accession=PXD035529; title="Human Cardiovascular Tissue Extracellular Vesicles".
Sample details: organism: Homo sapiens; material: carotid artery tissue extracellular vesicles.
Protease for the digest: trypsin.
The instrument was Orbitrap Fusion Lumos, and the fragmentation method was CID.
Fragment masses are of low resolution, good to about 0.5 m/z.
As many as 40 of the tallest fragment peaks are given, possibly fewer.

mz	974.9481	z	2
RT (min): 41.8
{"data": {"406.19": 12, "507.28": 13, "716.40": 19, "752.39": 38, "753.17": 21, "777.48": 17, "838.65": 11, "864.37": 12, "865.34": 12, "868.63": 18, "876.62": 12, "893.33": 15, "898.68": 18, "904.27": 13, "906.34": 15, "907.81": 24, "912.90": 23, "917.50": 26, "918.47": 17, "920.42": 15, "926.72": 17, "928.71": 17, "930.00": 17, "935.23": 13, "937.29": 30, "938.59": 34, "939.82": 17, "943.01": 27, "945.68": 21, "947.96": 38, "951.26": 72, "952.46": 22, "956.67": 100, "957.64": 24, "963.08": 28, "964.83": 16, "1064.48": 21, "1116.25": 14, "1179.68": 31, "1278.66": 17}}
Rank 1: EPNSENVDISSGGGVTGW(ox)K (confidence 40%)
Peak labels: 406.19 is y3; 507.28 is y4; 752.39 is b7-H2O; 777.48 is y8; 864.37 is y9; 951.26 is y10; 952.46 is y10+i; 1064.48 is y11; 1179.68 is y12; 1278.66 is y13